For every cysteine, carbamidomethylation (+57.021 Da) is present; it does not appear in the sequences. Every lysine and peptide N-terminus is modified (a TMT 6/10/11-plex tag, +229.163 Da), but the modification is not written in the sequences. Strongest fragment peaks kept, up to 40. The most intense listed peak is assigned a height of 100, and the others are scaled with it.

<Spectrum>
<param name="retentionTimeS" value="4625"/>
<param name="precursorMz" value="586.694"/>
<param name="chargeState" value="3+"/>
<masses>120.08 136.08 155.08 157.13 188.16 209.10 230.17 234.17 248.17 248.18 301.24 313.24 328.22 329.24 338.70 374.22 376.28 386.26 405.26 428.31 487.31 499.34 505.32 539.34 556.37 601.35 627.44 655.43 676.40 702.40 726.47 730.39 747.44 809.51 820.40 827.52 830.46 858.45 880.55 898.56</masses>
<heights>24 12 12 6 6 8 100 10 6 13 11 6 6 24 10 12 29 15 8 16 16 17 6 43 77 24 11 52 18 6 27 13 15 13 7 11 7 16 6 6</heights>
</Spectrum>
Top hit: VVAGVATALAHKY (firm)
Elemental formula: C76[13C]8H138N18[15N]2O20 | Intensity explained: 67% | Backbone bonds with an ion: 11 of 12 | Neutral mass: 1757.060 Da | Cleavage: one end was not made by the enzyme | Order not fixed by the main ion series: K12-Y13
Peaks accounted for: 136.08 Y immonium, 209.10 AH internal, 230.17 intact tag, 301.24 a1, 329.24 b1, 338.70 y3++, 374.22 y4++, 428.31 b2, 499.34 b3, 539.34 y2, 556.37 b4, 627.44 a5, 655.43 b5, 676.40 y3, 726.47 b6, 747.44 y4, 809.51 b7-H2O, 827.52 b7, 880.55 b8-H2O, 898.56 b8

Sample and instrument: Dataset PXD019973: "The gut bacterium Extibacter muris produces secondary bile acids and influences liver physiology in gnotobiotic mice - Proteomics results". The sample comes from Mus musculus. Sample details: material: liver. The protease used was trypsin. Acquired on Q Exactive HF.